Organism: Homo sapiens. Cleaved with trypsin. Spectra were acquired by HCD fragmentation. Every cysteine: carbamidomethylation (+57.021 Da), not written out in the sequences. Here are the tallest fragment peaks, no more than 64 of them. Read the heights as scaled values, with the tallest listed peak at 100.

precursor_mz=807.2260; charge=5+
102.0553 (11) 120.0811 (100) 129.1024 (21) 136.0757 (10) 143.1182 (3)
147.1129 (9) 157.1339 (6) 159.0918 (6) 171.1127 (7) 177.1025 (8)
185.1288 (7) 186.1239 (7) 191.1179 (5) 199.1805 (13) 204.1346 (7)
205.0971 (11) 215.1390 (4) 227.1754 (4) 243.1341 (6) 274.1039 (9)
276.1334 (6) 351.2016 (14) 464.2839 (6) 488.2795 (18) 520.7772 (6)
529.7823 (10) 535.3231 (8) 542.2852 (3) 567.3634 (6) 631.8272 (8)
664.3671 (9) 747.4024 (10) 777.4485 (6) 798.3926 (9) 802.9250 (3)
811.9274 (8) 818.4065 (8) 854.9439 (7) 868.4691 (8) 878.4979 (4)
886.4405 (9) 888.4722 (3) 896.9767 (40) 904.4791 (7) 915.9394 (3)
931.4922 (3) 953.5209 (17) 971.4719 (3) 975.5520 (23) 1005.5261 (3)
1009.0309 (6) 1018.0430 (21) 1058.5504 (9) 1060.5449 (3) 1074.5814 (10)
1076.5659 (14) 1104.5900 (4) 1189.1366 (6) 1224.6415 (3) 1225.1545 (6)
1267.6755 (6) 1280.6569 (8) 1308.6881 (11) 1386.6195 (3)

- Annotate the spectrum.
  immonium F (120.0811), y17^2+ (896.9767), y9 (975.5520), y19^2+ (1018.0430), y1-H2O (129.1024), y9^2+ (488.2795), y18^2+ (953.5209), y3 (351.2016), b10 (1076.5659), int(LI-CO) (199.1805), int(FG) (205.0971), y12 (1308.6881), a1 (102.0553), b10-H2O^2+ (529.7823), y20^2+ (1074.5814), y14^2+ (747.4024), y6 (664.3671), b17^2+ (886.4405), b10-H2O (1058.5504), y1 (147.1129), int(SAD) (274.1039), b12 (1280.6569), int(FG-CO) (177.1025), y15^2+ (811.9274), y16^2+ (868.4691), b12-H2O^2+ (631.8272), y5 (535.3231), y2-H2O (186.1239), int(IG) (171.1127), y2 (204.1346), int(AL) (185.1288), b8 (904.4791), int(AL-CO) (157.1339), int(IE) (243.1341), y7 (777.4485), y19-H2O^2+ (1009.0309), y24^2+ (1267.6755), y4 (464.2839), int(AFG) (276.1334), int(LI) (227.1754), y8 (878.4979), int(TL) (215.1390), y10 (1104.5900), b9 (1005.5261), y17-NH3^2+ (888.4722), int(IG-CO) (143.1182), y15-H2O^2+ (802.9250)

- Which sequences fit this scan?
  1. ESMLKTTLTAFGFASADLIEIGLEGKGFEPTLEALFGK | 0.99